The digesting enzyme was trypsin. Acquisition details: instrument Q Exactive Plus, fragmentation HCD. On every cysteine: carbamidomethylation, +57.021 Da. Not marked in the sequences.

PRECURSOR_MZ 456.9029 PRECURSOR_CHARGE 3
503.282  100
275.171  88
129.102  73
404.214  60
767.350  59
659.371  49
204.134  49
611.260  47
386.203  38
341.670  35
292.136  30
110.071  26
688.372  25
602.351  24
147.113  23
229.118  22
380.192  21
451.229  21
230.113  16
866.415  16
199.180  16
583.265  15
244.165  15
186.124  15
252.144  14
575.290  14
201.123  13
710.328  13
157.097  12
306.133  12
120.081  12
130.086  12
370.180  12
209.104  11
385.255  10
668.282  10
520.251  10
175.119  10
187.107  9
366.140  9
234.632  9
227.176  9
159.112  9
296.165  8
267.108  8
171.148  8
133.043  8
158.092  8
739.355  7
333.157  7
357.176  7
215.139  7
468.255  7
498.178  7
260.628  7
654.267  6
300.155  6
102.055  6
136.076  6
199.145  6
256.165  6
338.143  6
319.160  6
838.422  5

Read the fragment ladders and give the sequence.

At charge 3+, a precursor m/z of 456.9029 gives a neutral mass of 1367.687 Da.

y ladder (C-terminus first), start = water + proton (19.018):
y1 147.113: +128.095 = K
y2 204.134: +57.021 = G
y3 275.171: +71.037 = A
y4 404.214: +129.043 = E
y5 503.282: +99.068 = V
y6 602.351: +99.069 = V
y7 659.371: +57.020 = G
What remains between the final y ion and the whole peptide (MH+)? 709.32 = a stretch that the mass alone does not identify

Start at 1.007 (a proton) and follow the b series from the N-terminus:
b 380.192: +379.185 = a stretch that the mass alone does not identify
b 451.229: +71.037 = A
b 611.260: +160.031 = C(+57.02)
b 710.328: +99.068 = V
b 767.350: +57.022 = G
b 866.415: +99.065 = V

These singly charged ions give only part of the sequence: [379.185 Da]ACVGVVEAGK.

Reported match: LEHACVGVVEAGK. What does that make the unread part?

LEH weighs 379.186, for the gap of 379.185.
Total: 1367.687 Da calculated, 1367.687 Da from the precursor.

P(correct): 0.99
Labelled peaks: y1 147.113 | y2 204.134 | y3 275.171 | y4 404.214 | y5 503.282 | y5 2+ 252.144 | y6 602.351 | y7 659.371 | b3 380.192 | b4 451.229 | b5 611.260 | b5 2+ 306.133 | b6 710.328 | b7 767.350 | b8 866.415 | y1-H2O 129.102 | y1-NH3 130.086 | y2-H2O 186.124 | y2-NH3 187.107 | y4-H2O 386.203 | a2 215.139 | a5 583.265 | a7 739.355 | a8 838.422 | VG internal 157.097 | VV-CO internal 171.148 | VV internal 199.145 | VE-CO internal 201.123 | HA internal 209.104 | VE internal 229.118 | VGV internal 256.165 | EH internal 267.108 | VEA internal 300.155 | EHA internal 338.143 | VEAG internal 357.176 | EHAC internal 498.178 | immonium E 102.055 | immonium H 110.071 | immonium C(cam) 133.043